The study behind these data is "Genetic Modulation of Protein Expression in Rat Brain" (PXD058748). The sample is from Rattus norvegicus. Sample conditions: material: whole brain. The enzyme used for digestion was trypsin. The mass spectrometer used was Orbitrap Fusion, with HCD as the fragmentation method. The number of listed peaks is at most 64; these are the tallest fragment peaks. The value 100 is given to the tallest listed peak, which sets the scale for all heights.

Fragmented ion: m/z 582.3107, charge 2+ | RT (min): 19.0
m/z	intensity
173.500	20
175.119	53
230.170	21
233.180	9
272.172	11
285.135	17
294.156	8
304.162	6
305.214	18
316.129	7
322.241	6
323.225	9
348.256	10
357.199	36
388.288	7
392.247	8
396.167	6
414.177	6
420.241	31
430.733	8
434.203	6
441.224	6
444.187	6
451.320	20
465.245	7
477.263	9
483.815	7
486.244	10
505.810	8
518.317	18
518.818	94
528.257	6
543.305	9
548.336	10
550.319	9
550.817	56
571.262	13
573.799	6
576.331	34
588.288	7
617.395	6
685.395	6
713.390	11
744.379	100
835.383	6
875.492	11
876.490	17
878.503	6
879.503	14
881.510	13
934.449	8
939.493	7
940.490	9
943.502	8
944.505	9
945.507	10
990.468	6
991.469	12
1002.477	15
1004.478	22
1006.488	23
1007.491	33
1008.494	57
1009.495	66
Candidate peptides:
1. (tmtpro)-DGVHFER	fairly confident, 95%
Modifications: a TMTpro tag on the N-terminus; Chemical formula: C45[13C]7H79N13[15N]2O15; Calculated monoisotopic mass: 1162.6056 Da; Share of listed intensity explained: 36%; Cleavages seen: 6 of 6; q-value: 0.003; Neutral mass: 1162.607 Da
Fragment ions:
ion	m/z
y1	175.119
y2	304.162
y4	588.288
y6	744.379
b1	420.241
b2	477.263
b3	576.331
b4	713.390
b4++	357.199
b5++	430.733
y3-NH3	434.203
y4-NH3	571.262
b6-H2O++	486.244
a1	392.247
a3	548.336
a4	685.395
precursor-NH3++	573.799
int GVH	294.156
int HFE-H2O	396.167
int HFE	414.177
int GVHF	441.224
cleaved tag	305.214